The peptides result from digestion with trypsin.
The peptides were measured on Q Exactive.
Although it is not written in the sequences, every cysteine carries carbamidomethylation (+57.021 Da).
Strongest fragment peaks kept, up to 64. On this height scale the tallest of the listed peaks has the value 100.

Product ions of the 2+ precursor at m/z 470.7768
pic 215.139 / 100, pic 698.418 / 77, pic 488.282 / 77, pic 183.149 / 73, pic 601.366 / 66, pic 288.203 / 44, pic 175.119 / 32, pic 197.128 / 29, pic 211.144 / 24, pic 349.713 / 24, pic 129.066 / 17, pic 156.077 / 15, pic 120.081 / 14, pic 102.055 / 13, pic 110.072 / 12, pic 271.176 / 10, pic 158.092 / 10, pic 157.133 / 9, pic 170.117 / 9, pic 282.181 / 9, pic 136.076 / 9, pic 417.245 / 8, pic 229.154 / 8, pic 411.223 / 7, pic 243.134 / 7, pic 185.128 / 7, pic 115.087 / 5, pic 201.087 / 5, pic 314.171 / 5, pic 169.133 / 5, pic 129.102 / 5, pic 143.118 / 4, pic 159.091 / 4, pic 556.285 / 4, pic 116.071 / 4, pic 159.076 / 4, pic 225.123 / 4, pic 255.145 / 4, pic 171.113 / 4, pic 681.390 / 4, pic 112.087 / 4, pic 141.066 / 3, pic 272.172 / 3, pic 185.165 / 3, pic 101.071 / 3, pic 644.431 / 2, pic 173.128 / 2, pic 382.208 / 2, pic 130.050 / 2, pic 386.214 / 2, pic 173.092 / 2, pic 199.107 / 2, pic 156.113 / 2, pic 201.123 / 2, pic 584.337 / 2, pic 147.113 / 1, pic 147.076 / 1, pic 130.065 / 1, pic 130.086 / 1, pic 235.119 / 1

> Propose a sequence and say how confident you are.
1) EIPLAELR 99%

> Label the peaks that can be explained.
215.139 -> a2; 698.418 -> y6; 488.282 -> y4; 183.149 -> int(IP-CO); 601.366 -> y5; 288.203 -> y2; 175.119 -> y1; 211.144 -> int(IP); 349.713 -> y6^2+; 102.055 -> a1; 271.176 -> y2-NH3; 158.092 -> y1-NH3; 157.133 -> int(LA-CO); 282.181 -> int(PLA); 417.245 -> y3; 411.223 -> int(PLAE); 243.134 -> b2; 185.128 -> int(LA); 201.087 -> int(AE); 314.171 -> int(LAE); 225.123 -> b2-H2O; 681.390 -> y6-NH3; 112.087 -> imm R-NH3; 173.092 -> int(AE-CO); 584.337 -> y5-NH3

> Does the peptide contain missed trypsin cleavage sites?
Zero.

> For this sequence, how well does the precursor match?
Calculated m/z 470.7767 implies an error of +0.1 ppm.